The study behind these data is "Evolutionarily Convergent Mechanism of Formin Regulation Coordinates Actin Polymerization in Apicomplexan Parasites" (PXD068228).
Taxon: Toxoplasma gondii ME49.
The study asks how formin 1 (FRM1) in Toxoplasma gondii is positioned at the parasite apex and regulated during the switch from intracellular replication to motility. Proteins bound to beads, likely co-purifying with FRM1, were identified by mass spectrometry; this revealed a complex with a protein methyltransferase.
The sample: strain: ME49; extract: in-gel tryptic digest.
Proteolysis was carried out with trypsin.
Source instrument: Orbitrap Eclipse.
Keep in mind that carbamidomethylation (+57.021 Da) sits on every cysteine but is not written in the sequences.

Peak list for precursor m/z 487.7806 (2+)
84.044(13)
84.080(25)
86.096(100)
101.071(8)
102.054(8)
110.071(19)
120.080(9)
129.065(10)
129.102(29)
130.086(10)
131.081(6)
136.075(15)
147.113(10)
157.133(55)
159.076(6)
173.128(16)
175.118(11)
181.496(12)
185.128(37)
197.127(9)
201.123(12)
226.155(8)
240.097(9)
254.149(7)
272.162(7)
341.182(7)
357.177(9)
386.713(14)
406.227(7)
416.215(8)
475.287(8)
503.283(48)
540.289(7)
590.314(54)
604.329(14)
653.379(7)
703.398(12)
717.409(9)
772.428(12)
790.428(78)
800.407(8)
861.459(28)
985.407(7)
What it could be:
1. LASLSPTASK: confident
PTMs: none
Monoisotopic mass: 973.5444 Da
Intensity explained: 74%
Bonds covered: 7 of 9
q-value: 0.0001
Species: Toxoplasma gondii
What each peak is:
ion	m/z
imm(K-17)	84.080
imm(L/I)	86.096
y1-18	129.102
y1-17	130.086
int AS-28	131.081
y1	147.113
a2	157.133
int AS	159.076
int SL-28	173.128
b2	185.128
int SL	201.123
b3-18	254.149
b3	272.162
int SPTA	357.177
y8-18(2+)	386.713
y4	406.227
y5	503.283
y6	590.314
y7	703.398
y8-18	772.428
y8	790.428
y9	861.459